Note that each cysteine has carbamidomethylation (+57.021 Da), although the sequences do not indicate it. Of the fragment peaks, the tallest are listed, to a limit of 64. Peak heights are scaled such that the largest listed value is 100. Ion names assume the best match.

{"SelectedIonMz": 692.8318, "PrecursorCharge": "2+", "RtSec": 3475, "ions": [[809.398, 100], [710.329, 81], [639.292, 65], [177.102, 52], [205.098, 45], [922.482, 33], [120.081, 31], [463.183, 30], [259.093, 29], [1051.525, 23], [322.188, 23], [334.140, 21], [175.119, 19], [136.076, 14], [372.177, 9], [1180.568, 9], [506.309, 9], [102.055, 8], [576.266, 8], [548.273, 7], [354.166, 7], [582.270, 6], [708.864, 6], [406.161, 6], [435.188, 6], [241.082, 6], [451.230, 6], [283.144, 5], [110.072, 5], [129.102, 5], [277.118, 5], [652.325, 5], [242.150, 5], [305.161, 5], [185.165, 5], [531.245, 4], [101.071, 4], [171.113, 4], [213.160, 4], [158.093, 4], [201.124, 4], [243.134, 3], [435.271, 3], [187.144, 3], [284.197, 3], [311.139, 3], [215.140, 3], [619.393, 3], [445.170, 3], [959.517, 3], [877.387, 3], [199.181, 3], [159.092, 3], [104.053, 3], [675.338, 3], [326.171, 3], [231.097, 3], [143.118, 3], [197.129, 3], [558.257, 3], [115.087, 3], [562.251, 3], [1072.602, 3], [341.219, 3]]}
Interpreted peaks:
immonium E 102.055
immonium M 104.053
immonium F 120.081
int(VA-CO) 143.118
y1-NH3+ 158.093
int(VA) 171.113
y1+ 175.119
a2+ 177.102
int(IV-CO) 185.165
b2+ 205.098
int(IV) 213.160
int(EI-CO) 215.140
int(EE-CO) 231.097
int(EE-H2O) 241.082
int(EI) 243.134
int(EE) 259.093
int(FE) 277.118
int(IVA) 284.197
y2-NH3+ 305.161
y2+ 322.188
b3+ 334.140
int(IVAG) 341.219
int(EEI-H2O) 354.166
int(EEI) 372.177
int(FEE) 406.161
a4+ 435.188
b4-H2O+ 445.170
y3+ 451.230
b4+ 463.183
a5+ 548.273
b5-H2O+ 558.257
b5+ 576.266
y4+ 582.270
y5+ 639.292
b6+ 675.338
y6+ 710.329
y7+ 809.398
y8+ 922.482
y9+ 1051.525
y10+ 1180.568
Ranked matches:
- GFEEIVAGMEFR	near certain, 99%
Modifications: none; Chemical formula: C62H93N15O19S; Calculated mass: 1383.6493 Da; Precursor mass error: -0.2 ppm; Intensity explained: 87%; Cleavages seen: 10 of 11; Protein: Peptide chain release factor 2 (prfB, A0AAE5ZBJ8); Taxon: Cupriavidus necator; Measured neutral mass: 1383.649 Da; Residues the ladder does not order: G1-F2

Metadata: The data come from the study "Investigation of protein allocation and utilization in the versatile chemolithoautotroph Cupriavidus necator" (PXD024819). The biological source of the sample is Cupriavidus necator H16. Conditions of this sample: strain: H16 (DSM 428); genome: GCA_000009285.2; material: whole cells; setting: chemostat steady state; medium: minimal medium, ammonium limitation (fructose carbon source); dilution rate: 0.25 per hour. Digestion: trypsin. Fragmentation was carried out by HCD, with Q Exactive HF as the instrument.